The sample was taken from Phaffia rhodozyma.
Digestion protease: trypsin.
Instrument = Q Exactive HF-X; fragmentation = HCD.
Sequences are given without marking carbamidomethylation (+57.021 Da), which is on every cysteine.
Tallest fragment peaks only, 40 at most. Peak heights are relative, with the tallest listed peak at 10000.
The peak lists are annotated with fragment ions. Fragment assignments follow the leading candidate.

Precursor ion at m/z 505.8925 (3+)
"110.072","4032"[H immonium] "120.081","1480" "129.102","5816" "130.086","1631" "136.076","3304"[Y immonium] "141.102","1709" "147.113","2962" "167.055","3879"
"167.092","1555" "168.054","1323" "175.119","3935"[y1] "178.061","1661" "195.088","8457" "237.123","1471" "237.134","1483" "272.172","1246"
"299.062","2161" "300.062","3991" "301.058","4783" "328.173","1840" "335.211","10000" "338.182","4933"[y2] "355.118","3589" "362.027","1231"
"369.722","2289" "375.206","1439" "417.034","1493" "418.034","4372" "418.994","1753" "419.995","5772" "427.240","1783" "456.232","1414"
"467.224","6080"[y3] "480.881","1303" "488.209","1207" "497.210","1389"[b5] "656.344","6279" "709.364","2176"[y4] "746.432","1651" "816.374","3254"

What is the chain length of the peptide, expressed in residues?
Residues: 11.

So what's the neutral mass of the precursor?
Neutral mass = 3 × (m/z − 1.00728) = 1514.656 Da.

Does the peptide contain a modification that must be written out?
Yes, report oxidation on M6 and a diglycine remnant of ubiquitin on K8.

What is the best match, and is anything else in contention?
SGTHNM(ox)YK(gg)EYR (prob. 99%)
Likely co-fragmented peptide: GHCPPSPMK [z=2] - y1 147.113, b2 195.088, b3 355.118, y3 375.206, y6 656.344, y7 816.374